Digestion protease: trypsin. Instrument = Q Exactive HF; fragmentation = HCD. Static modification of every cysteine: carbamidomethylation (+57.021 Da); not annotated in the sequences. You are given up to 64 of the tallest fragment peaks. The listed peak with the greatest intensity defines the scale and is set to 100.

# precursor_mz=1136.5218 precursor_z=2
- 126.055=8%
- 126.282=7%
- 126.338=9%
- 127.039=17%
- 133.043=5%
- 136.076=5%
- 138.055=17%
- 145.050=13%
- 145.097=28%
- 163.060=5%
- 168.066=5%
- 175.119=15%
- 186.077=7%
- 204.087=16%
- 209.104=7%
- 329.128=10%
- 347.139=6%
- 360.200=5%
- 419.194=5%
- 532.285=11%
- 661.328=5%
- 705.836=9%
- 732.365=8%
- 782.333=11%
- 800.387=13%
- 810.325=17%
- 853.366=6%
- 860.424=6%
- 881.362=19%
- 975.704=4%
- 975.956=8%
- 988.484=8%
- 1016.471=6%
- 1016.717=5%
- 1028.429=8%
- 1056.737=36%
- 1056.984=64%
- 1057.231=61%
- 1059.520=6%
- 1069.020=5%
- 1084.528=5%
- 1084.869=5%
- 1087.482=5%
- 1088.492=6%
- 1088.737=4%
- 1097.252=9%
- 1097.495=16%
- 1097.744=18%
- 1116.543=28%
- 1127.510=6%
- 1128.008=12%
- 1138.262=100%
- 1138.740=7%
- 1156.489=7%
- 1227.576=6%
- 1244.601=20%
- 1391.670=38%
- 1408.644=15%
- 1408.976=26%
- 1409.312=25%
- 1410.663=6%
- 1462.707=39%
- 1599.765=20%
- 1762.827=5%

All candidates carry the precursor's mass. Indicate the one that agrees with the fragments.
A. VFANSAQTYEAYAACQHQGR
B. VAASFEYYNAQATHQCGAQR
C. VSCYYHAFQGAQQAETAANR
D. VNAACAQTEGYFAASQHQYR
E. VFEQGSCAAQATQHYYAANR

C. A count of matched b and y ions gives 2 for A, 2 for B, 20 for C, 1 for D and 2 for E.

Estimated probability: 0.99
Interpreted peaks:
- y1, 175.119
- y3, 360.200
- y5, 532.285
- y6, 661.328
- y7, 732.365
- y8, 860.424
- y9, 988.484
- y10, 1059.520
- y11, 1116.543
- y12, 1244.601
- y13, 1391.670
- y14, 1462.707
- y15, 1599.765
- y15(2+), 800.387
- y16, 1762.827
- b3, 347.139
- b6, 810.325
- b7, 881.362
- b8, 1028.429
- b9, 1156.489
- y12-NH3, 1227.576
- b3-H2O, 329.128
- a6, 782.333
- a7, 853.366
- parent-H2O(2+), 1127.510
- parent-NH3(2+), 1128.008
- imm(C(cam)), 133.043
- imm(Y), 136.076